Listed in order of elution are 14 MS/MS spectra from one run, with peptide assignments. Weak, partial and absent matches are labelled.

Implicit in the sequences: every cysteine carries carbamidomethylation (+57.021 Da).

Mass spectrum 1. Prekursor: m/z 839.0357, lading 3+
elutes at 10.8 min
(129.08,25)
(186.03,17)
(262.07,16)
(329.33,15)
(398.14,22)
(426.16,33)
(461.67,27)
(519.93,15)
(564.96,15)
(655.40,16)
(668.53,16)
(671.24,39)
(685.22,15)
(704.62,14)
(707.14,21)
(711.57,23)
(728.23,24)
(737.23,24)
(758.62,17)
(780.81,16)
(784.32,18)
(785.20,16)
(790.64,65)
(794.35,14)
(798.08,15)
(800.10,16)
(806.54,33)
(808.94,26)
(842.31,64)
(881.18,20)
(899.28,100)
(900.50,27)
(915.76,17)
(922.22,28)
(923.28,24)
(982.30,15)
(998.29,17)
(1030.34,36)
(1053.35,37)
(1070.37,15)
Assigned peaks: [(899.28, "y(13)"), (842.31, "y(12)"), (671.24, "y(9)"), (1053.35, "b(13)"), (426.16, "b(11) 2+"), (461.67, "b(12) 2+"), (808.94, "b(18) 2+"), (728.23, "y(10)"), (737.23, "b(9)"), (398.14, "b(4)"), (758.62, "y(28) 3+"), (982.30, "y(25) 2+"), (794.35, "b(10)")]
Candidate: SGPRPGGGAGGAMNSTNM(+15.99)GGGGGGGGGGGPR (prob. 0.60); else SGPRPGGGAGGAM(+15.99)NSTNMGGGGGGGGGGGPR (prob. 0.30)
These differ only in where the modification sits.

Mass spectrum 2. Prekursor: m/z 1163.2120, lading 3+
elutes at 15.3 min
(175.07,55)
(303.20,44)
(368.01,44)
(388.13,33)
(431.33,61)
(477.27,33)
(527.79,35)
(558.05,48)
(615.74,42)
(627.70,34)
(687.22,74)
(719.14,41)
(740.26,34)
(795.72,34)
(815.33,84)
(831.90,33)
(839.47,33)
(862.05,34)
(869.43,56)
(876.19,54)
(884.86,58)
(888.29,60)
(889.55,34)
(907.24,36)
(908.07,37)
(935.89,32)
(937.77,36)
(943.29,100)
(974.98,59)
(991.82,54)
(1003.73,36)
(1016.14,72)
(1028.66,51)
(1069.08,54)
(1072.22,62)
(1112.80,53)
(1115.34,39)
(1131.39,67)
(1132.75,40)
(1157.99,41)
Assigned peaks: [(943.29, "y(7)"), (815.33, "y(6)"), (687.22, "y(5)"), (431.33, "y(3)"), (884.86, "y(14) 2+"), (175.07, "y(1)"), (303.20, "y(2)"), (740.26, "b(6)")]
Candidate: QIVM(+15.99)HDYITSQQMQGQQQQQQQQQQQQR (prob. 0.70); else QIVMHDYITSQQM(+15.99)QGQQQQQQQQQQQQR (prob. 0.15)
These differ only in where the modification sits.
Protein: Smrter, isoform G (Smr, M9PGZ8)

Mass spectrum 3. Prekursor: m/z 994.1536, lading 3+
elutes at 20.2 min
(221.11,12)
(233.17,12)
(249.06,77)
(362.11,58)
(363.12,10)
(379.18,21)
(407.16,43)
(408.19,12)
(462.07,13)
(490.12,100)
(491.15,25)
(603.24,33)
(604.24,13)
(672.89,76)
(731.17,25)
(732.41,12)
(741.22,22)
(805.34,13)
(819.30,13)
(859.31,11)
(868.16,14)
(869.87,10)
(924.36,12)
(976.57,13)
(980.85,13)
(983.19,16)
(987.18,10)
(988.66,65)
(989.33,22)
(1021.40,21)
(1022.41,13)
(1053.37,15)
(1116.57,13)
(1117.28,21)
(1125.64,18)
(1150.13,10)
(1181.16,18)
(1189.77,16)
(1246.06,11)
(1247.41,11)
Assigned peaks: [(490.12, "b(4)"), (249.06, "b(2)"), (672.89, "y(12) 2+"), (362.11, "b(3)"), (407.16, "y(3)"), (603.24, "b(5)"), (491.15, "b(4) M+1"), (731.17, "b(6)"), (741.22, "y(13) 2+ or b(12)-H2O 2+"), (1021.40, "y(9)"), (1125.64, "y(19) 2+"), (1189.77, "y(20) 2+"), (805.34, "y(14) 2+"), (604.24, "b(5) M+1"), (1116.57, "y(19)-H2O 2+"), (1022.41, "y(9) M+1"), (980.85, "b(16) 2+"), (819.30, "b(13) 2+"), (221.11, "a(2)"), (924.36, "y(8)"), (408.19, "y(3) M+1"), (859.31, "b(7)"), (1246.06, "y(21) 2+"), (1247.41, "y(11)"), (363.12, "b(3) M+1"), (869.87, "y(15) 2+")]
Candidate: (-17.03)-QHLQLQQQQQQQHPPEPFGGQQPYK (prob. 0.99)
Protein: Smrter, isoform G (Smr, M9PGZ8)

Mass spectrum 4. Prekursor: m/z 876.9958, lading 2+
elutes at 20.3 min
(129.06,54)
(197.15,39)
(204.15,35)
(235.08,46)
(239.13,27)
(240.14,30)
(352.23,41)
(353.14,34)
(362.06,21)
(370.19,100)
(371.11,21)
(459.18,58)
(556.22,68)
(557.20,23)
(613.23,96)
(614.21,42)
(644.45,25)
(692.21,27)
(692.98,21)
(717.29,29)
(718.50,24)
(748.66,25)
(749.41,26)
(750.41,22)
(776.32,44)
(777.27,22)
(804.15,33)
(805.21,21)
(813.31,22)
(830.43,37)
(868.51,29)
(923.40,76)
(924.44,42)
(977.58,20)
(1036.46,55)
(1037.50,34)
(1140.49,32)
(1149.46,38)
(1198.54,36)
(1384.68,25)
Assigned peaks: [(370.19, "b(3)"), (613.23, "y(7)"), (923.40, "y(9)"), (556.22, "y(6)"), (459.18, "y(5)"), (1036.46, "y(10)"), (129.06, "y(1)-H2O"), (776.32, "y(8)"), (614.21, "y(7) M+1"), (924.44, "y(9) M+1"), (352.23, "b(3)-H2O"), (1149.46, "y(11)"), (830.43, "b(7)"), (204.15, "y(2)"), (1037.50, "y(10) M+1"), (804.15, "b(15) 2+ or y(15)-H2O 2+"), (1140.49, "b(9)"), (240.14, "b(2)-NH3"), (717.29, "b(6)"), (239.13, "b(2)-H2O"), (692.21, "y(13) 2+"), (749.41, "y(14) 2+"), (557.20, "y(6) M+1"), (777.27, "y(8) M+1"), (813.31, "b(7)-NH3 or y(15) 2+"), (362.06, "y(4)"), (371.11, "b(3) M+1"), (977.58, "b(8)")]
Candidate: KQLPHLLFYGPPGTGK (prob. 0.99)
Protein: Activator 1 subunit 5 (RfC3, Q9VKW3)

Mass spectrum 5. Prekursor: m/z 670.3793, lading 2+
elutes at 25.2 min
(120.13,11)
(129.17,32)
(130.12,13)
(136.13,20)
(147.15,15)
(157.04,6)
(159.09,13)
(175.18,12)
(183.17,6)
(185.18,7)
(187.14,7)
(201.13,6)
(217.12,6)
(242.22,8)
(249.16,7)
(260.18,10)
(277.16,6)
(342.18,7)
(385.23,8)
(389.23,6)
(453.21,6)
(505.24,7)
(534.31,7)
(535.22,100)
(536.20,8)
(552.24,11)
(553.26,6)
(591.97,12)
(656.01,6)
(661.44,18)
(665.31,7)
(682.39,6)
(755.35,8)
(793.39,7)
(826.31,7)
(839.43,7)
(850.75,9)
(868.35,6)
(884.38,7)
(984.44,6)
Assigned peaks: [(661.44, "precursor-H2O 2+"), (175.18, "y(1)"), (665.31, "y(6)-NH3"), (984.44, "y(9)"), (157.04, "y(1)-H2O"), (682.39, "y(6)")]
Candidate: QQVGNMAILPLR (prob. 0.60); else GGVLEPEGIVEIK (prob. 0.15)
Different peptides fit this precursor.

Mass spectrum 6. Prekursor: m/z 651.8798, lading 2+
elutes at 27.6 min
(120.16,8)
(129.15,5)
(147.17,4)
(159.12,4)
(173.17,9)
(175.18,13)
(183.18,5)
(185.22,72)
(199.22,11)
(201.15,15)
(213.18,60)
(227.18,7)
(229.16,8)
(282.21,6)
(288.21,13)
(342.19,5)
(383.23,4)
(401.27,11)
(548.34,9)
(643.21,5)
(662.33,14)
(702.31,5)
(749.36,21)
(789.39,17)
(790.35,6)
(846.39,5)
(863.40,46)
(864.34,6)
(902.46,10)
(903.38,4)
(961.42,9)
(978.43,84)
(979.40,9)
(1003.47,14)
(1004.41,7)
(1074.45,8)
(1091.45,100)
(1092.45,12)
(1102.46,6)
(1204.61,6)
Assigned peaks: [(789.39, "y(7)"), (201.15, "b(2)"), (1003.47, "y(9)"), (401.27, "b(4)"), (902.46, "y(8)"), (173.17, "a(2)"), (1004.41, "y(9) M+1"), (282.21, "b(3)-H2O"), (790.35, "y(7) M+1"), (1102.46, "y(10)"), (129.15, "y(1)-H2O"), (183.18, "b(2)-H2O"), (702.31, "y(6)"), (383.23, "b(4)-H2O"), (147.17, "y(1)"), (903.38, "y(8) M+1")]
Candidate: LSVTLSAEEILK (prob. 0.90)
Protein: Telomerase Cajal body protein 1 homolog (WDR79, Q6NL34)

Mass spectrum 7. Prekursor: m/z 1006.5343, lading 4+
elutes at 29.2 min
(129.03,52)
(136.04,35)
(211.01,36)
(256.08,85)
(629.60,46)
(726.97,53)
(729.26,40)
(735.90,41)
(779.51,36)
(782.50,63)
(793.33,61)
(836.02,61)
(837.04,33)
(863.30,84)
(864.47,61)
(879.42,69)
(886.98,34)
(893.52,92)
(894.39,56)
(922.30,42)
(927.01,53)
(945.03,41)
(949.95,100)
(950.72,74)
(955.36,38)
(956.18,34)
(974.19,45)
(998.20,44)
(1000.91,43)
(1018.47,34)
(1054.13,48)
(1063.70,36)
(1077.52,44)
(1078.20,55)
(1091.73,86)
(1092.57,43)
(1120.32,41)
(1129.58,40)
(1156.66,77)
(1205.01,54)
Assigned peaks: [(949.95, "y(19) 2+ or b(18) 2+"), (1091.73, "y(22) 2+"), (256.08, "b(3)"), (793.33, "b(8) or b(15) 2+"), (1205.01, "y(34) 3+"), (129.03, "a(2) or y(1)-H2O"), (729.26, "b(14) 2+"), (779.51, "y(16) 2+"), (1018.47, "b(28) 3+")]
Candidate: GVVVGPQRPPPPQFQQEGILIDISPDMRPIAEAGTGGAK (prob. 0.90)
Protein: Activated Cdc42 kinase Ack (Ack, Q9VZI2)

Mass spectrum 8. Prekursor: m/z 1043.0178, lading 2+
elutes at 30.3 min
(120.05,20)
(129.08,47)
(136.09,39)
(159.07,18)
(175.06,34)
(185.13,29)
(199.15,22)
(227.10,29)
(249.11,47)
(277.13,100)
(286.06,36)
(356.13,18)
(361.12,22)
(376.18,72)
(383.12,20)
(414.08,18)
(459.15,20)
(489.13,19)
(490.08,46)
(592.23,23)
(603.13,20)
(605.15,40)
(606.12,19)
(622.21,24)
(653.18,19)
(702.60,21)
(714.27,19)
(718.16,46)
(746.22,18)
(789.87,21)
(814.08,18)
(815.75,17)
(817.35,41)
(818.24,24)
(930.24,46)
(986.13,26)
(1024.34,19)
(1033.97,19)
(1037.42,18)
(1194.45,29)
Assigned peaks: [(277.13, "b(2)"), (376.18, "b(3)"), (249.11, "a(2)"), (930.24, "y(8)"), (490.08, "y(4)"), (718.16, "y(6)"), (817.35, "y(7)"), (605.15, "y(5)"), (175.06, "y(1)"), (1194.45, "y(10)"), (818.24, "y(7) M+1"), (361.12, "y(3)"), (789.87, "y(13)-H2O 2+"), (603.13, "b(5)"), (1033.97, "precursor-H2O 2+"), (489.13, "b(4)"), (606.12, "y(5) M+1"), (714.27, "b(6)-NH3")]
Candidate: YLVLNQCTYIVLDEADR (prob. 0.99)

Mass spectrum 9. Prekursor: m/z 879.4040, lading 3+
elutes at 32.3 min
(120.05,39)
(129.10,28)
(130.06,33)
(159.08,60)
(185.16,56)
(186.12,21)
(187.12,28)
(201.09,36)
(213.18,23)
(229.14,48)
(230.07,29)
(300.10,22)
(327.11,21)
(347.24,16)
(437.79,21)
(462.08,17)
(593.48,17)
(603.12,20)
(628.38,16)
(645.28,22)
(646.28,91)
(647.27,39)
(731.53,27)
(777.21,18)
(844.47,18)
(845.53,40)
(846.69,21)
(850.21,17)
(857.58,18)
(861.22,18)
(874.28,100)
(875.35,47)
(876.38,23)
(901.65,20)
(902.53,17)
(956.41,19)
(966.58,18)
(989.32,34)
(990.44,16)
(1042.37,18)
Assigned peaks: [(874.28, "y(8)"), (646.28, "y(6)"), (159.08, "immonium W"), (229.14, "b(2)"), (875.35, "y(8) M+1"), (647.27, "y(6) M+1"), (120.05, "immonium F"), (201.09, "a(2)"), (989.32, "y(9)"), (130.06, "y(1)-NH3"), (129.10, "y(1)-H2O"), (300.10, "b(3)"), (437.79, "y(8) 2+"), (777.21, "y(7)"), (462.08, "y(4)"), (628.38, "y(6)-H2O"), (990.44, "y(9) M+1"), (347.24, "y(3)")]
Candidate: IDADTALNHDFFWTDPMPSDLSK (prob. 0.90)
Protein: Cyclin-dependent kinase 9 (Cdk9, O17432)

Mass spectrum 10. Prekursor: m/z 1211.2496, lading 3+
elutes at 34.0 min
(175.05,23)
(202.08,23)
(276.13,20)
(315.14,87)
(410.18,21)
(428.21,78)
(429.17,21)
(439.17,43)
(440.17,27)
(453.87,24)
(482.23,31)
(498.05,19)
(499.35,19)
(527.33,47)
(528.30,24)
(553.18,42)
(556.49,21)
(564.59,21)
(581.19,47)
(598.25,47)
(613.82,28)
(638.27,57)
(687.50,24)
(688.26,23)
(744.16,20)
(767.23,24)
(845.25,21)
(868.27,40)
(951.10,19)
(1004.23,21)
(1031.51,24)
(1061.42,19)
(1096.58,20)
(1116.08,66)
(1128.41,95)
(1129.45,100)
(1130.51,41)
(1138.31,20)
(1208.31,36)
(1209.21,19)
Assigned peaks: [(1128.41, "y(9)"), (315.14, "b(3)"), (428.21, "b(4)"), (581.19, "b(6)-NH3"), (527.33, "b(5)"), (598.25, "b(6)"), (439.17, "y(3)"), (868.27, "y(7)"), (1031.51, "y(8)"), (767.23, "y(6)"), (175.05, "y(1)"), (202.08, "b(2)"), (410.18, "b(4)-H2O"), (429.17, "b(4) M+1"), (276.13, "y(2)"), (499.35, "a(5)")]
Candidate: NSLLVAPMPTASTAQIMGNNESFEPYTTNIYTR (prob. 0.90)
Protein: Ribonucleoside-diphosphate reductase large subunit (RnrL, P48591)

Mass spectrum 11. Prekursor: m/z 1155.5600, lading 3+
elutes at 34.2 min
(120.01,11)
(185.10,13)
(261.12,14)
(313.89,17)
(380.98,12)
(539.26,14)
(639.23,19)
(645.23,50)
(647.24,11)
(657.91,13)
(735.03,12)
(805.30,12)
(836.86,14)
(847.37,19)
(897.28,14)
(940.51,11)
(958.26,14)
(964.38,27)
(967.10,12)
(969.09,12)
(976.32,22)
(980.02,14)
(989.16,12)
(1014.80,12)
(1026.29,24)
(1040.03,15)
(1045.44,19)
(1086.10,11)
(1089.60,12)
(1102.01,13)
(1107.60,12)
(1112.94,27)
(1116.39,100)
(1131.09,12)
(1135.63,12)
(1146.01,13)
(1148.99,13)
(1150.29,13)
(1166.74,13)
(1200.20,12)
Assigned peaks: [(645.23, "y(5)"), (1026.29, "b(9)"), (976.32, "y(8)"), (847.37, "y(7)"), (836.86, "y(13) 2+"), (897.28, "b(17) 2+"), (958.26, "y(8)-H2O"), (805.30, "b(15) 2+"), (1089.60, "y(9)"), (120.01, "immonium F")]
Candidate: CTLTWGHVAPTAPDTLACYPYIESDPFILR (prob. 0.90)
Protein: DNA polymerase delta subunit 2 (PolD2, Q9W088)

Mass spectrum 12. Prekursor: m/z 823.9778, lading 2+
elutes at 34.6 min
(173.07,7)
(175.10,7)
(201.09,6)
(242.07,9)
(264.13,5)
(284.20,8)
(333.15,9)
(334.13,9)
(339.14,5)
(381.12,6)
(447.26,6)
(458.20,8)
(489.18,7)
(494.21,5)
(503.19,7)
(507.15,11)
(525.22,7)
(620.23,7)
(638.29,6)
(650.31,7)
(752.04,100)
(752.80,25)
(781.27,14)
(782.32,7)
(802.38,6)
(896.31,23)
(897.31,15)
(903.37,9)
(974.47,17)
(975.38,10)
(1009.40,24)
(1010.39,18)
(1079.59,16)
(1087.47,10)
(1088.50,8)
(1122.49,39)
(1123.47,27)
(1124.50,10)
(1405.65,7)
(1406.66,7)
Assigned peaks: [(974.47, "y(10)"), (1087.47, "y(11)"), (975.38, "y(10) M+1"), (334.13, "b(3)"), (903.37, "y(9)"), (1088.50, "y(11) M+1"), (458.20, "y(4)"), (175.10, "y(1)"), (447.26, "b(4)"), (802.38, "y(8)")]
Candidate: YLGLLLATASADGIIR (prob. 0.90)
Protein: Nucleoporin seh1 (Nup44A, Q7K2X8)

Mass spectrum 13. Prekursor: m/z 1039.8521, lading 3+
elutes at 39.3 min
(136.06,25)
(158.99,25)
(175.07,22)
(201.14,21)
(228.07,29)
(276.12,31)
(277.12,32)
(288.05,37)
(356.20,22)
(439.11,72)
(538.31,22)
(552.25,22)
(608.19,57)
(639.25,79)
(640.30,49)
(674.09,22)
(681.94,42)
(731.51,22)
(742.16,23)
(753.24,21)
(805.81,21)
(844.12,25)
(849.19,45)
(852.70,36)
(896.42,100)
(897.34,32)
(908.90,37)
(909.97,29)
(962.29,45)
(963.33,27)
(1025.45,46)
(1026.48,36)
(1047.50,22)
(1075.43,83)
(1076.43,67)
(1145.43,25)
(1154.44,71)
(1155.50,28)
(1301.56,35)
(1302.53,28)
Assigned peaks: [(896.42, "y(8)"), (1075.43, "b(9)"), (639.25, "y(5)"), (439.11, "y(3)"), (1154.44, "y(10)"), (1076.43, "b(9) M+1"), (1025.45, "y(9)"), (849.19, "b(7)"), (962.29, "b(8)"), (681.94, "b(12) 2+"), (908.90, "b(16) 2+"), (1026.48, "y(9) M+1"), (852.70, "b(15) 2+"), (1301.56, "y(11)"), (897.34, "y(8) M+1"), (276.12, "y(2)"), (1302.53, "y(11) M+1"), (1155.50, "y(10) M+1"), (963.33, "b(8) M+1"), (136.06, "immonium Y"), (1145.43, "b(10)-NH3"), (552.25, "y(4)"), (538.31, "b(9) 2+"), (731.51, "b(13) 2+"), (1047.50, "b(18) 2+ or a(9)"), (175.07, "y(1)")]
Candidate: RYLDEGDLISAEVQNIFEEGSLSLYTR (prob. 0.99)

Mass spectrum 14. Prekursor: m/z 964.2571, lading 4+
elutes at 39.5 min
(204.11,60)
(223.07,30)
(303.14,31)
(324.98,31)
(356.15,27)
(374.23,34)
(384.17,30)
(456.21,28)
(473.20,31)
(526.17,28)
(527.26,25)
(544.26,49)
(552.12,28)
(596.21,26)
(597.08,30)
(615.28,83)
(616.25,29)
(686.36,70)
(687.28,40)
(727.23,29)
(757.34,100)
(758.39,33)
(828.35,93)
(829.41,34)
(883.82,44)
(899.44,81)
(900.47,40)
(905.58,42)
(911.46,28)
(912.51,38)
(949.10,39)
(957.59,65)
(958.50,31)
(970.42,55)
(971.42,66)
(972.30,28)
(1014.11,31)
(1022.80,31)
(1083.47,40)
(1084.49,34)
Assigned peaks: [(757.34, "y(9)"), (828.35, "y(10)"), (615.28, "y(7)"), (899.44, "y(11)"), (686.36, "y(8)"), (971.42, "y(22) 2+"), (957.59, "b(17) 2+"), (204.11, "y(2)"), (970.42, "y(12)"), (544.26, "y(6)"), (883.82, "b(16) 2+"), (905.58, "y(21) 2+"), (900.47, "y(11) M+1"), (687.28, "y(8) M+1"), (1083.47, "y(13)"), (1084.49, "y(13) M+1"), (829.41, "y(10) M+1"), (374.23, "y(4)"), (758.39, "y(9) M+1"), (303.14, "y(3)"), (473.20, "y(5)"), (223.07, "a(2)"), (616.25, "y(7) M+1"), (456.21, "y(5)-NH3"), (526.17, "y(6)-H2O"), (552.12, "b(5)-H2O"), (356.15, "y(4)-H2O")]
Candidate: SYTSMPVVHPININVNFMPSSPSASLLAAAAAAAVAVGK (prob. 0.90)

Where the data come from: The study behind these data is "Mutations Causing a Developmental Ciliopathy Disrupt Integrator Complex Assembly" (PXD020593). Species in the dataset: Drosophila melanogaster and Homo sapiens. Experimental condition: strain: S2. Digestion enzyme: trypsin. The experiment used Orbitrap Fusion as its mass spectrometer. Fragment tolerance: 0.5 m/z.